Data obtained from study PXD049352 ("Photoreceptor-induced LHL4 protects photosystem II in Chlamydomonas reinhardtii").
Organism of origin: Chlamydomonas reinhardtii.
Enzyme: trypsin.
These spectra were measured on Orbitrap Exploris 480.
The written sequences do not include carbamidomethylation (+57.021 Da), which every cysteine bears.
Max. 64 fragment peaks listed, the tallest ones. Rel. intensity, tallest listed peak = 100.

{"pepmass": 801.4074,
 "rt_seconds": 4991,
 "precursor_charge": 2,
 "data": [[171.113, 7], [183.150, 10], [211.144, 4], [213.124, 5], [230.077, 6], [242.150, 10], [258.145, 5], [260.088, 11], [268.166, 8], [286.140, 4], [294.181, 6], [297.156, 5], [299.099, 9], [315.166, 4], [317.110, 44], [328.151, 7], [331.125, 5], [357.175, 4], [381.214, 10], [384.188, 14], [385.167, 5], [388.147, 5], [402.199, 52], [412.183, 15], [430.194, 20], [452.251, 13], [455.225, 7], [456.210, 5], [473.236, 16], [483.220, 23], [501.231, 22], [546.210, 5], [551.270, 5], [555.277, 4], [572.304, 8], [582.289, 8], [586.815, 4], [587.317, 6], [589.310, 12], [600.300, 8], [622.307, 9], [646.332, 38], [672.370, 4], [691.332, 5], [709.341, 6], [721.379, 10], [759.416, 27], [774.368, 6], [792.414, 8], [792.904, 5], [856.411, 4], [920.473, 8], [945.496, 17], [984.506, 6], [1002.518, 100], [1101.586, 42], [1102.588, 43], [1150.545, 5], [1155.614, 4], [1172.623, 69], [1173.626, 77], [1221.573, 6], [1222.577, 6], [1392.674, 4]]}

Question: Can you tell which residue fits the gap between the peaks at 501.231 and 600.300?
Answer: It works out to 99.069, which fits valine (V) (residue mass 99.068).

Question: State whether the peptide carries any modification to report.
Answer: No, none to report.

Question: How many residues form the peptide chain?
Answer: Residues: 16.

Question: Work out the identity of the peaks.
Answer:
294.181: y2 +FK
381.214: y3 +S
452.251: y4 +A
589.310: y5 +H
646.332: y6 +G
759.416: y7 +L
945.496: y8 +W
1002.518: y9 +G
1101.586: y10 +V
1172.623: y11 +A
586.815: y11^2+
260.088: b3 +SGD
317.110: b4 +G
430.194: b5 +I
501.231: b6 +A
600.300: b7 +V
984.506: y9-H2O
299.099: b4-H2O
412.183: b5-H2O
483.220: b6-H2O
582.289: b7-H2O
402.199: a5
473.236: a6
572.304: a7
171.113: int GI
230.077: int GDG
242.150: int GIA
286.140: int DGI
357.175: int DGIA
587.317: y11^2+ M+1
1102.588: y10 M+1
1173.626: y11 M+1

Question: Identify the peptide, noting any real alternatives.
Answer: SGDGIAVGWLGHASFK (confidence 0.99)

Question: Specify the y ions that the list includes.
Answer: y2, y3, y4, y5, y6, y7, y8, y9, y10 and y11.

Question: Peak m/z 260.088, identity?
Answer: That peak, m/z 260.088, is b3: the first 3 residues (SGD), charge 1+.

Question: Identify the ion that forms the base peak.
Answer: m/z 1002.518 is identified as y9, representing the last 9 residues (GWLGHASFK), charge 1+.

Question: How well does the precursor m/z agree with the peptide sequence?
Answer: The calculated value is m/z 801.4072, and the resulting error is +0.3 ppm.